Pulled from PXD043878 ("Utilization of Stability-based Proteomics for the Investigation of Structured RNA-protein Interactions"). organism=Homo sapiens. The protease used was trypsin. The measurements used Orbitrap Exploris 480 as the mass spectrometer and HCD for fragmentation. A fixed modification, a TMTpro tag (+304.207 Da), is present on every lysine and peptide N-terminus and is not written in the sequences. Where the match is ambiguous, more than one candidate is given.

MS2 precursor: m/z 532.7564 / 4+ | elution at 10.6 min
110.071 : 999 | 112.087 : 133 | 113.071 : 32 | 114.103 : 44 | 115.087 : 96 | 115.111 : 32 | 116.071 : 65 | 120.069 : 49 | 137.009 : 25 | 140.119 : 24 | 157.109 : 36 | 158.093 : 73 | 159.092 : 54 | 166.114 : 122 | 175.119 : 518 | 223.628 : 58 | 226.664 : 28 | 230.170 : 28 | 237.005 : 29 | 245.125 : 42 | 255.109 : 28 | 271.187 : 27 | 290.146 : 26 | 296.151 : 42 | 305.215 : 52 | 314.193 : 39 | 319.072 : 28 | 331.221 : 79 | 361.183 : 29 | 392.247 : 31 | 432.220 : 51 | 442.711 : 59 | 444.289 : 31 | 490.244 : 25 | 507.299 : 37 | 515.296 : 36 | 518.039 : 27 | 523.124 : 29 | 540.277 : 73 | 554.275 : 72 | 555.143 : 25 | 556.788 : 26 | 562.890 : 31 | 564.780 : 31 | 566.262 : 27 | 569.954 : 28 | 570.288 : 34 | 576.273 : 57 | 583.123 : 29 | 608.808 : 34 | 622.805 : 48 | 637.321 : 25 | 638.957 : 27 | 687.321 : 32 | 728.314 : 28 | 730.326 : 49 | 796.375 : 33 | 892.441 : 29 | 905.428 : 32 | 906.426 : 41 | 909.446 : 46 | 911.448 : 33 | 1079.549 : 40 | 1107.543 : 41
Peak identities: 110.071: imm(H), 175.119: y1, 112.087: imm(R-NH3), 166.114: y2 2+, 331.221: y2, 158.093: y1-NH3, 554.275: b6 2+, 442.711: y6 2+, 223.628: y3 2+, 159.092: imm(W), 305.215: cleaved tag, 730.326: y5-NH3, 622.805: b7 2+, 1107.543: b6, 1079.549: a6, 314.193: y2-NH3, 157.109: y1-H2O, 566.262: y8-H2O 2+, 490.244: b5 2+
Assignment: RMEEEQHHWDDRR
Estimated confidence: 99%
Close rivals: n/a
Theoretical neutral mass: 2126.9989 Da
Mass error: -1.1 ppm
Protein match: Zinc finger RNA-binding protein (ZFR, Q96KR1)
Location: 670-682
Protein's organism: Homo sapiens
Neutral mass: 2126.996 Da
Order not shown by the fragments: R1-E5, H8-D10